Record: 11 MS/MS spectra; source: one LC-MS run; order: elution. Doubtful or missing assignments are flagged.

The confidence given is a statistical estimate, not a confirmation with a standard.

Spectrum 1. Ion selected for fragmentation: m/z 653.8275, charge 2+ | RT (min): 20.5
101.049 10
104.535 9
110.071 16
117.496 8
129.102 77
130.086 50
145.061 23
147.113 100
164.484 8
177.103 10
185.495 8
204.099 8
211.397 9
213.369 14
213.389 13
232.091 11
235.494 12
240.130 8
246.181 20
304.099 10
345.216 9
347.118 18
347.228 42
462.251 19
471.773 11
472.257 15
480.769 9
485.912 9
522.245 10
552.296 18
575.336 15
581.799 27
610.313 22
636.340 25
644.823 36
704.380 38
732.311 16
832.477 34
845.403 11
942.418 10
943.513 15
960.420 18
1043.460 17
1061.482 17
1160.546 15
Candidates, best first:
1. SGSDQKELDTVK, probability 0.99
Intensity explained: 77%
Source protein: DUF2853 domain-containing protein (SAMN05192540_2597, A0A1H4QJM1)
Peaks accounted for: y1-18 = 129.102; y1-17 = 130.086; b2 = 145.061; y1 = 147.113; a3 = 204.099; b3 = 232.091; y2 = 246.181; b4 = 347.118; y3 = 347.228; y4 = 462.251; y8-18^2+ = 471.773; y8-17^2+ = 472.257; y8^2+ = 480.769; y5 = 575.336; y10^2+ = 581.799; y11^2+ = 610.313; precursor-18^2+ = 644.823; y6 = 704.380; b7 = 732.311; y7 = 832.477; b8 = 845.403; b9-18 = 942.418; y8-17 = 943.513; b9 = 960.420; b10-18 = 1043.460; b10 = 1061.482; b11 = 1160.546

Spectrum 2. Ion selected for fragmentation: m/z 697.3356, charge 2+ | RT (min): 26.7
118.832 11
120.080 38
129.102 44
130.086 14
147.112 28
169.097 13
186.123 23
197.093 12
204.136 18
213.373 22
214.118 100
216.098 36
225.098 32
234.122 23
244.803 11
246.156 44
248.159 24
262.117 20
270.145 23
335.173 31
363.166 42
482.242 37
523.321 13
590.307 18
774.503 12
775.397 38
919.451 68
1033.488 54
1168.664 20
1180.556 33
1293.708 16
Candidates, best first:
1. VNFNGSGQN[Deamidated]QVTK, probability 0.65
2. VNFNGSGQNQ[Deamidated]VTK, probability 0.25
Peaks accounted for, taking the likeliest candidate: imm. F = 120.080; y1-18 = 129.102; y1-17 = 130.086; y1 = 147.112; a2 = 186.123; b2-17 = 197.093; b2 = 214.118; internal-NF-28 = 234.122; y2 = 248.159; internal-NF = 262.117; y5 = 590.307; y7 = 775.397; y9 = 919.451; y10 = 1033.488; y11 = 1180.556

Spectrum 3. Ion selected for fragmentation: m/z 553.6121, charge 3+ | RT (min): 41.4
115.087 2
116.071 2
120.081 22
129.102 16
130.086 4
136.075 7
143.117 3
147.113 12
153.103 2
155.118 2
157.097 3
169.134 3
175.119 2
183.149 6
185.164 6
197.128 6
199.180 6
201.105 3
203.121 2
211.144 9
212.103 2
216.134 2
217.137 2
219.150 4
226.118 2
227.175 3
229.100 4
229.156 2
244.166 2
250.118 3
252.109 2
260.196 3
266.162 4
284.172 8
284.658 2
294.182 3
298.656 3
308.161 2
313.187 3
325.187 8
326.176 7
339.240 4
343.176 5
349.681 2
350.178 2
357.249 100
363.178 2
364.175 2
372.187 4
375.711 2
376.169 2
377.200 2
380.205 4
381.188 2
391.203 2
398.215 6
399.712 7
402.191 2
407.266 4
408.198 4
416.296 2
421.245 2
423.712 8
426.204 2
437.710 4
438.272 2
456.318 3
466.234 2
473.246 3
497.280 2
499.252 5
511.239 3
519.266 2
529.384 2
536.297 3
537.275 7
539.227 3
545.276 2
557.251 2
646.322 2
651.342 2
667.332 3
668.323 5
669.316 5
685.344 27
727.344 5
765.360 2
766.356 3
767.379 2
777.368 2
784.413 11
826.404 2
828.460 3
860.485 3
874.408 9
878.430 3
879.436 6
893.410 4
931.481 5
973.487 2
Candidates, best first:
1. RAYFMESDEILRK selected as M+1, probability 0.35
Peaks accounted for: imm. F = 120.081; y1-18 = 129.102; y1-17 = 130.086; imm. Y = 136.075; y1 = 147.113; b3 = 391.203; y3 = 416.296; y4 = 529.384; b5 = 669.316; y7 = 860.485

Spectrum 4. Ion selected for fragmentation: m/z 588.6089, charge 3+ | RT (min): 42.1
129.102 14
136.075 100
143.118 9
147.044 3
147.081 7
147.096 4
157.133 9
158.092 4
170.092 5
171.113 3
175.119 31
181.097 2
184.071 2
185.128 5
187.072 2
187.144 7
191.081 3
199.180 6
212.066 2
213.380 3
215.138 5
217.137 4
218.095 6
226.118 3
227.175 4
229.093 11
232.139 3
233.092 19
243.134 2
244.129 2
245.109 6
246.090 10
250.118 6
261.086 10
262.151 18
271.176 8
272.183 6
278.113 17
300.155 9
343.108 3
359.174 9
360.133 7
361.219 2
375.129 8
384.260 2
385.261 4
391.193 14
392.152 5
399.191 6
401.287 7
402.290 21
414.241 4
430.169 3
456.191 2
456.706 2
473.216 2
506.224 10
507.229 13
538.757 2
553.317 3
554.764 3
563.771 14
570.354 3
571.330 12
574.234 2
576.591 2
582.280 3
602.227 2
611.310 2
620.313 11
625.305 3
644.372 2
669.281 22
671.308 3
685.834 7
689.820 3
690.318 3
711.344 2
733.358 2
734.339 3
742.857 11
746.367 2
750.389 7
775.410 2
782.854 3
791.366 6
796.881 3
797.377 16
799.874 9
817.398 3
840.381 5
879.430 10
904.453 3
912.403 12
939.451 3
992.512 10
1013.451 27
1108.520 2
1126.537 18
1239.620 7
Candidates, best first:
1. YNNMLLTDKYDESR selected as M+2, probability 0.99
Intensity explained: 64%
Source protein: Uncharacterized protein (SAMN05192540_0885, A0A1H4KDC4)
Peaks accounted for: imm. Y = 136.075; y1-17 = 158.092; y1 = 175.119; internal-LT-28 = 187.144; internal-LL-28 = 199.180; internal-LT = 215.138; internal-NM-28 = 218.095; internal-LL = 227.175; internal-NN = 229.093; internal-DK = 244.129; internal-NM = 246.090; a2 = 250.118; b2-17 = 261.086; y2 = 262.151; b2 = 278.113; internal-NML = 359.174; internal-NNM = 360.133; b3-17 = 375.129; y3 = 391.193; b3 = 392.152; y6^2+ = 399.191; y7^2+ = 456.706; internal-NNML = 473.216; y4 = 506.224; y8^2+ = 507.229; b9-17^2+ = 538.757; y9-18^2+ = 554.764; y9^2+ = 563.771; y10-18^2+ = 611.310; y10^2+ = 620.313; y5 = 669.281; y11^2+ = 685.834; y12-17^2+ = 734.339; y12^2+ = 742.857; y13-17^2+ = 791.366; y6 = 797.377; y13^2+ = 799.874; y7 = 912.403; y8 = 1013.451; y9-18 = 1108.520; y9 = 1126.537; y10 = 1239.620

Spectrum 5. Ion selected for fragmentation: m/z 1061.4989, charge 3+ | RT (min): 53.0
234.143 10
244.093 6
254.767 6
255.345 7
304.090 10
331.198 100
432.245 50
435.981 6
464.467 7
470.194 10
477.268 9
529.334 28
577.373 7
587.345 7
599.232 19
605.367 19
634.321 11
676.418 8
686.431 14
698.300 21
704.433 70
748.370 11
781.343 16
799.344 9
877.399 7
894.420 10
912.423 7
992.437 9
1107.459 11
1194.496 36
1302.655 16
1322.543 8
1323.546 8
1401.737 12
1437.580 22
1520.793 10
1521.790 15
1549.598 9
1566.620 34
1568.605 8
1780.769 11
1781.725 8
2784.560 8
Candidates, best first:
1. KVYTIVPENEEVTIEDQSDDENAMTPSK selected as M+1, probability 0.99
Intensity explained: 74%
Peaks accounted for: y2 = 234.143; internal-EN = 244.093; y3 = 331.198; y4 = 432.245; internal-VYTI = 477.268; a5 = 577.373; internal-PENEE = 599.232; b5 = 605.367; y6 = 634.321; b6-18 = 686.431; internal-PENEEV = 698.300; b6 = 704.433; y7 = 748.370; y8 = 877.399; y9 = 992.437; y10 = 1107.459; y11 = 1194.496; b11 = 1302.655; y12 = 1322.543; y12 isotope = 1323.546; b12 = 1401.737; y13 = 1437.580; y14-17 = 1549.598; y14 = 1566.620; y16 = 1780.769

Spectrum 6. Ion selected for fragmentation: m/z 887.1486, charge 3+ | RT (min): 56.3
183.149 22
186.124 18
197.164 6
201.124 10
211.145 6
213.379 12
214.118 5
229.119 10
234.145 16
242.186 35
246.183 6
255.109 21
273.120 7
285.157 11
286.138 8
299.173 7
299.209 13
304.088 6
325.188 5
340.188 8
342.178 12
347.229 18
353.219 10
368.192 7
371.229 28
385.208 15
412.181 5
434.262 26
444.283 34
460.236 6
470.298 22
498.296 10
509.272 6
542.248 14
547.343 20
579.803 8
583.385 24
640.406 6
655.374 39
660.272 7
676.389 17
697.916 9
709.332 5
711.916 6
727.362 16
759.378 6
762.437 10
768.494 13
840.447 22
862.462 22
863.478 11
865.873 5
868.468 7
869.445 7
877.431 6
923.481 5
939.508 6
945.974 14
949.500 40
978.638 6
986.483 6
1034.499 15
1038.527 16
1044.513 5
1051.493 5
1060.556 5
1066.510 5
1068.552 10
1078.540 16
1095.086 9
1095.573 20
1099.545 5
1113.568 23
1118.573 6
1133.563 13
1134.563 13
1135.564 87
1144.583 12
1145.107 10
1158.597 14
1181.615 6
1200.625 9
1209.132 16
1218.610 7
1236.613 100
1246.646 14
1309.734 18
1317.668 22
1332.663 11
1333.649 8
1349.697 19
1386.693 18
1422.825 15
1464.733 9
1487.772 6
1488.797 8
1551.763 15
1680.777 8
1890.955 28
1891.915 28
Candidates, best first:
1. LKEVLGKPIESDITGESWELSTVK selected as M+1, probability 0.99
Intensity explained: 59%
Peaks accounted for: internal-PI-28 = 183.149; internal-GK = 186.124; internal-LS = 201.124; internal-PI = 211.145; internal-EV = 229.119; b2 = 242.186; y2 = 246.183; internal-LGK = 299.209; internal-PIE = 340.188; y3 = 347.229; b3-18 = 353.219; b3 = 371.229; y4 = 434.262; b4 = 470.298; internal-PIESD = 542.248; y5 = 547.343; b5 = 583.385; b6 = 640.406; b12^2+ = 655.374; y6 = 676.389; b13^2+ = 711.916; b14^2+ = 762.437; b7 = 768.494; y7 = 862.462; y17^2+ = 945.974; y8 = 949.500; b9 = 978.638; y19^2+ = 1038.527; y9 = 1078.540; y20^2+ = 1095.086; y10 = 1135.564; y22-17^2+ = 1200.625; y22^2+ = 1209.132; y11-18 = 1218.610; y11 = 1236.613; b12 = 1309.734; y12-17 = 1332.663; y12 = 1349.697; b13 = 1422.825; y13 = 1464.733; y14 = 1551.763; y15 = 1680.777; y17 = 1890.955

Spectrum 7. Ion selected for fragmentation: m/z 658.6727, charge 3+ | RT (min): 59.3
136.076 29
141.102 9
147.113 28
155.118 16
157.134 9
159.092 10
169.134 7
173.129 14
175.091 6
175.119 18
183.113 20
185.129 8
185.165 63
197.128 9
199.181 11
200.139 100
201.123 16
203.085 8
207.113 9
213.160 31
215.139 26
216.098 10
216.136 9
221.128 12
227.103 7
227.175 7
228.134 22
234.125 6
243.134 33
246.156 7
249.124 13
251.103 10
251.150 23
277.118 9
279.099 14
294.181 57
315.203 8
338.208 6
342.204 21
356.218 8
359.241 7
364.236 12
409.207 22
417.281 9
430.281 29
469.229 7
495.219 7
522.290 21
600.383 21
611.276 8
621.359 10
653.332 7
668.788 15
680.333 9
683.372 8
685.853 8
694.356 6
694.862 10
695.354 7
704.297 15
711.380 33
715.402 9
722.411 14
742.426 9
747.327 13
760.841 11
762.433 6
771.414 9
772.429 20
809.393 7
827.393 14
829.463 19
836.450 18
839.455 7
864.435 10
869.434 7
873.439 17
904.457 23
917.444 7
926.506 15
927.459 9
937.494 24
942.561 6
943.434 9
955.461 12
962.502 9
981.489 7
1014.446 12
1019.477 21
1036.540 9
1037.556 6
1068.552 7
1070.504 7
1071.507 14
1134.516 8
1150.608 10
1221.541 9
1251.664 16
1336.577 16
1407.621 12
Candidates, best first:
1. NLEDLHTNVTNTVIDFK selected as M+1, probability 0.99
Intensity explained: 28%
Peaks accounted for: y1 = 147.113; a2 = 200.139; b2 = 228.134; y2 = 294.181; y3 = 409.207; internal-EDLH = 495.219; y4 = 522.290; y5 = 621.359; y12-18^2+ = 685.853; y12^2+ = 694.862; y6 = 722.411; y7 = 836.450; y15-18^2+ = 864.435; y15^2+ = 873.439; y8 = 937.494; b9-17 = 1019.477; y10 = 1150.608; y11 = 1251.664

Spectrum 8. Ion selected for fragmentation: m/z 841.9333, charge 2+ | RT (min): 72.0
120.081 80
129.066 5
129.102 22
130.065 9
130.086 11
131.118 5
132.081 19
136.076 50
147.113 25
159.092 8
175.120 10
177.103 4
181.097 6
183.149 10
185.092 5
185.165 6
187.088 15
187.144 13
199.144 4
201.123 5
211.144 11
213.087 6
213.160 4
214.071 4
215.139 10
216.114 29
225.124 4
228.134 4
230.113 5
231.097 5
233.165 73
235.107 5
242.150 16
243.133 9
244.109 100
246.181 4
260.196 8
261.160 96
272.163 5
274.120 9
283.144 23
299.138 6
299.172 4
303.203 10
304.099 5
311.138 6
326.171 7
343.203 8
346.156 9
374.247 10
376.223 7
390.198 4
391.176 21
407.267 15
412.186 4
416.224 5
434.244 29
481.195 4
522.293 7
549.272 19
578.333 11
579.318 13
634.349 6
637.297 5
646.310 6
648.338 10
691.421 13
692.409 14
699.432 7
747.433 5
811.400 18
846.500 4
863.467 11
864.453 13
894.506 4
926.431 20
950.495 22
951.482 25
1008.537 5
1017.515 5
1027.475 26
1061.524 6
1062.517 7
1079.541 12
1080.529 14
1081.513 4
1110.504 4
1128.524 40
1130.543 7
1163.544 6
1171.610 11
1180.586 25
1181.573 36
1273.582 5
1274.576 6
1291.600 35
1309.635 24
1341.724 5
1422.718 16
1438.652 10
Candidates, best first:
1. LFIQTESGDIGN[Deamidated]FLK, probability 0.99
Intensity explained: 36%
Peaks accounted for: imm. F = 120.081; y1-18 = 129.102; y1-17 = 130.086; y1 = 147.113; a2 = 233.165; y2 = 260.196; b2 = 261.160; b3 = 374.247; y3 = 407.267; y4 = 522.293; y5 = 579.318; y12-18^2+ = 646.310; y6 = 692.409; y8 = 864.453; y9 = 951.482; y10-18 = 1062.517; y10 = 1080.529; y11 = 1181.573; y12 = 1309.635; y13 = 1422.718

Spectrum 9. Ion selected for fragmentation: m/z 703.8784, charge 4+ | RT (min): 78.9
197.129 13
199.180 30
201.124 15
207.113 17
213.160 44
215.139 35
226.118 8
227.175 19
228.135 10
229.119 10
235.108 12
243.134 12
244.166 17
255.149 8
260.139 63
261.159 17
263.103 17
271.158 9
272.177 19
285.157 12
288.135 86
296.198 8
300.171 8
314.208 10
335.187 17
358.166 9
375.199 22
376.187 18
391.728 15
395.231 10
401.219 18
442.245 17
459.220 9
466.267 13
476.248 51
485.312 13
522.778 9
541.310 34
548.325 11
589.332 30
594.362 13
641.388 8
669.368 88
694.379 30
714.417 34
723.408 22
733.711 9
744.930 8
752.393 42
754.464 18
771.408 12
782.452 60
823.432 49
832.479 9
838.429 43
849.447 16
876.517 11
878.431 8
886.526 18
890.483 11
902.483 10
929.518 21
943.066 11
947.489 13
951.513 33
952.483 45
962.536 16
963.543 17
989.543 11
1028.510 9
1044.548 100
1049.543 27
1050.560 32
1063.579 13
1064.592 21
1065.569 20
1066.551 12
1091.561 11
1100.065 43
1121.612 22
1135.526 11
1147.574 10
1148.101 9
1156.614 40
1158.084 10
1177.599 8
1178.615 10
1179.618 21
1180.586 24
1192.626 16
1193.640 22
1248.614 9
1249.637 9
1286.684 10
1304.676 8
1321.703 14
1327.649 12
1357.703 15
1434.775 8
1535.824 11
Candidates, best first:
1. VITWLTGFDDKTIQELIDEKATFK selected as M+1, probability 0.99
Intensity explained: 25%
Peaks accounted for: b2 = 213.160; b3-18 = 296.198; b3 = 314.208; y3 = 395.231; internal-ITW = 401.219; y4 = 466.267; y5 = 594.362; b6 = 714.417; y6 = 723.408; y19^3+ = 733.711; y20^3+ = 771.408; y14^2+ = 832.479; y7 = 838.429; y16^2+ = 947.489; y8 = 951.513; y18^2+ = 1049.543; y9 = 1064.592; y19-17^2+ = 1091.561; y19^2+ = 1100.065; y20-17^2+ = 1148.101; y20^2+ = 1156.614; y10 = 1193.640; y21^2+ = 1249.637; y11-17 = 1304.676; y11 = 1321.703; y12 = 1434.775; y13 = 1535.824

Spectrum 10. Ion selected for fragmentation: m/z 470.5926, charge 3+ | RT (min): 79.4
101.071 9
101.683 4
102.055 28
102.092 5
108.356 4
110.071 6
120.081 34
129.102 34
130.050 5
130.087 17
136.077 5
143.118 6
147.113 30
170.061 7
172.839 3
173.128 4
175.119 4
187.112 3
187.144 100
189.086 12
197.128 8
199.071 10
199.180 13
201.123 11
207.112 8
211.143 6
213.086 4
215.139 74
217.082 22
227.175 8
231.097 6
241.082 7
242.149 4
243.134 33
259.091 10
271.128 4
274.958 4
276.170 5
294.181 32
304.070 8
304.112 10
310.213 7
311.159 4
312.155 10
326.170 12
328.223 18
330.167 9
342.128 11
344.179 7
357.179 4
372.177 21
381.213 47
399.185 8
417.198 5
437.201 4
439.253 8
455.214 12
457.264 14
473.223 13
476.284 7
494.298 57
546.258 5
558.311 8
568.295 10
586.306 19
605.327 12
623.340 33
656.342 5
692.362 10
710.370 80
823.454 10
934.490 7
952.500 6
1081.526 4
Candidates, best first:
1. TLIEELSELSFK selected as M+1, probability 0.99
Intensity explained: 82%
Peaks accounted for: imm. E = 102.055; imm. F = 120.081; y1-18 = 129.102; y1-17 = 130.087; y1 = 147.113; internal-LS-28 = 173.128; a2 = 187.144; internal-SE-28 = 189.086; b2-18 = 197.128; internal-SE-18 = 199.071; internal-LI-28 = 199.180; internal-LS = 201.123; b2 = 215.139; internal-SE = 217.082; internal-LI = 227.175; internal-EE-28 = 231.097; internal-EE-18 = 241.082; internal-IE = 243.134; internal-EE = 259.091; y2-18 = 276.170; y2 = 294.181; b3-18 = 310.213; internal-ELS-18 = 312.155; b3 = 328.223; internal-ELS = 330.167; internal-IEE = 372.177; y3 = 381.213; internal-SELS = 417.198; b4-18 = 439.253; b4 = 457.264; y4-18 = 476.284; y4 = 494.298; a5 = 558.311; b5-18 = 568.295; b5 = 586.306; y5-18 = 605.327; y5 = 623.340; y6-18 = 692.362; y6 = 710.370; y7 = 823.454; y8-18 = 934.490; y8 = 952.500

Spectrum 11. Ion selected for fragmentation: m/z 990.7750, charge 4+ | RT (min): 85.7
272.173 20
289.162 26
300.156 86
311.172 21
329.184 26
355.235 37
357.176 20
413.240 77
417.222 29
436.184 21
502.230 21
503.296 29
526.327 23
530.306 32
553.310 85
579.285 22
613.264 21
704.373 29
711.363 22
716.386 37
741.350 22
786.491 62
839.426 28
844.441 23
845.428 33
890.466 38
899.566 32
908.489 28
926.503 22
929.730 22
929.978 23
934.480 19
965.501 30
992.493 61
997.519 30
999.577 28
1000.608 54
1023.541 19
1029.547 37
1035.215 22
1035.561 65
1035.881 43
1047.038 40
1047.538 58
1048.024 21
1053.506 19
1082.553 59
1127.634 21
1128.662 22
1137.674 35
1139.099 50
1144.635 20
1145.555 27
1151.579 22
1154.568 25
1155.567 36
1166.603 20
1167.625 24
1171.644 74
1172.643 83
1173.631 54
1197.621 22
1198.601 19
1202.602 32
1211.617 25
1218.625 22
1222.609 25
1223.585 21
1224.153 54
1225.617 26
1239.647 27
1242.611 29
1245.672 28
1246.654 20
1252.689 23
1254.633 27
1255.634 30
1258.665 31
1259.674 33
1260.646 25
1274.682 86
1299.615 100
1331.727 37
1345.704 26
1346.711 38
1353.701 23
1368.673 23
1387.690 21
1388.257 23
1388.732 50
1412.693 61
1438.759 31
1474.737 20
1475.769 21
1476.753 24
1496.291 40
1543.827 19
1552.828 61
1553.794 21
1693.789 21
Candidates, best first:
1. LLQSSNNVLNTN[Deamidated]LTGLLAYDKTFGEDHTIGLLAGVTR, probability 0.40
2. LLQSSNNVLN[Deamidated]TNLTGLLAYDKTFGEDHTIGLLAGVTR, probability 0.20
3. LLQSSNN[Deamidated]VLNTNLTGLLAYDKTFGEDHTIGLLAGVTR, probability 0.15
4. LLQSSN[Deamidated]NVLNTNLTGLLAYDKTFGEDHTIGLLAGVTR, probability 0.10
Peaks accounted for, taking the likeliest candidate: internal-LQS-18 = 311.172; internal-LQS = 329.184; b3 = 355.235; y5 = 503.296; y14-17^2+ = 711.363; y8 = 786.491; b8-17 = 839.426; y9 = 899.566; y18^2+ = 965.501; y10 = 1000.608; y29^3+ = 1035.561; y19^2+ = 1047.038; y19^2+ isotope = 1047.538; y20^2+ = 1082.553; y11 = 1137.674; y21^2+ = 1139.099; b11-18 = 1166.603; y33^3+ = 1173.631; y34^3+ = 1202.602; y23^2+ = 1224.153; y12 = 1252.689; y24^2+ = 1274.682; b25-18^2+ = 1345.704; y26^2+ = 1388.732; y14 = 1438.759; y28^2+ = 1496.291; y29-18^2+ = 1543.827; y29^2+ = 1552.828; b15-17 = 1553.794

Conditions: Derived from Maribacter sp. MAR_2009_72. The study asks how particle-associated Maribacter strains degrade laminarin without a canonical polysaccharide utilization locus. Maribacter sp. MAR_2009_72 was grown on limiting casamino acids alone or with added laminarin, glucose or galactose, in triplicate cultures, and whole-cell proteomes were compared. Sample conditions: strain: MAR_2009_72 (DSM 29384); material: cells; medium: HaHa_100V with 0.3 g/L casamino acids; treatment: galactose; dose: 2 g/L; time: harvest at OD600 0.25. The digesting enzyme was trypsin. The peptide ions were fragmented by HCD; the mass spectrometer was Q Exactive HF.